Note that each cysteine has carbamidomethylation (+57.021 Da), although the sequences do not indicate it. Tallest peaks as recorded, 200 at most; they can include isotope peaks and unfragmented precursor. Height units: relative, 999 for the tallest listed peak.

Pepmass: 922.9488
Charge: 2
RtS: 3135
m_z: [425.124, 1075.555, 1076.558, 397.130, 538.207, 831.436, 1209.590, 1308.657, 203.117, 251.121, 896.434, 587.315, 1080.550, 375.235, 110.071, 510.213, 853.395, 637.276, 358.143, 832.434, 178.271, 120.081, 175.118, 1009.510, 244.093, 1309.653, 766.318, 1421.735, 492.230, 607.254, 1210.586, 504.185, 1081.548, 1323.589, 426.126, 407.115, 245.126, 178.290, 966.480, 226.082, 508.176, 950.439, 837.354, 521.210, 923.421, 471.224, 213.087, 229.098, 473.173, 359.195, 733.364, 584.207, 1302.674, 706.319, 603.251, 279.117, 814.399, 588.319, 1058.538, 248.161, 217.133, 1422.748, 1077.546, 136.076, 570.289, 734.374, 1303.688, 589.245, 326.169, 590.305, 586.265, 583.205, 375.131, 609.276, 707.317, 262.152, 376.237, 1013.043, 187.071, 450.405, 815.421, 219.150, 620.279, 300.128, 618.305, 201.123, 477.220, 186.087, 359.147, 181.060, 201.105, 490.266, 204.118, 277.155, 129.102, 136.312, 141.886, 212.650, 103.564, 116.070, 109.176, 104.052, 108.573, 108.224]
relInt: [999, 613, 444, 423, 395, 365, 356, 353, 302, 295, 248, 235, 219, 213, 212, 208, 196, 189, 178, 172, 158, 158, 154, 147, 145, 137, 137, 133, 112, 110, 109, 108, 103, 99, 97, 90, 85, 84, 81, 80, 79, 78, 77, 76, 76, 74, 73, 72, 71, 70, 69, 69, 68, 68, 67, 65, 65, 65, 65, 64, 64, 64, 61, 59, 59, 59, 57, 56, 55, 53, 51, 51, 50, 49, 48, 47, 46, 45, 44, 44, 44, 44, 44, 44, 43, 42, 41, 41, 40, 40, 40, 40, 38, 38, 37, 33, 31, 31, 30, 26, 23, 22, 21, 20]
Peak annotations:
m/z 175.118: y1+
m/z 262.152: y2+
m/z 375.235: y3+
m/z 490.266: y4+
m/z 587.315: y5+
m/z 831.436: y7+
m/z 1075.555: y9+
m/z 1302.674: y12+
m/z 244.093: b3+
m/z 245.126: y2-NH3+
m/z 570.289: y5-NH3+
m/z 1058.538: y9-NH3+
m/z 226.082: b3-H2O+
m/z 583.205: b7-NH3+
m/z 300.128: int GQN
m/z 326.169: int PDI
m/z 120.081: immonium F
m/z 376.237: y3+ iso1
m/z 588.319: y5+ iso1
m/z 832.434: y7+ iso1
m/z 1076.558: y9+ iso1
m/z 1303.688: y12+ iso1
ID: GGEGQNGGLPFPFPDISR, secure, 99%
Elemental formula: C82H121N23O26; Bonds covered: 9 of 17; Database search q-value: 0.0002; Protein: Transforming growth factor beta receptor type 3 (TGFBR3, Q03167); Organism: Homo sapiens
Probably mixed in: FMQDPMEIFVDDETK, 2+, precursor 922.91. Ions: y2+ 248.161, b2+ 279.117, y4+ 492.230, y5+ 607.254, y7+ 853.395, y8+ 966.480

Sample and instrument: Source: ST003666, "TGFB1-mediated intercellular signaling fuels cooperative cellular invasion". organism=Homo sapiens. The study asks how leader and follower cell subpopulations, isolated from a collectively invading cancer cell population by image-guided selection (SaGA), communicate during cooperative invasion. Conditioned media from the two subpopulations were compared by label-free proteomics to define differences in their secreted proteins. Recorded for this sample: material: conditioned medium; strain: follower subpopulation. Protease: trypsin. Run on Thermo Orbitrap Fusion Lumos Tribrid, fragmented with HCD.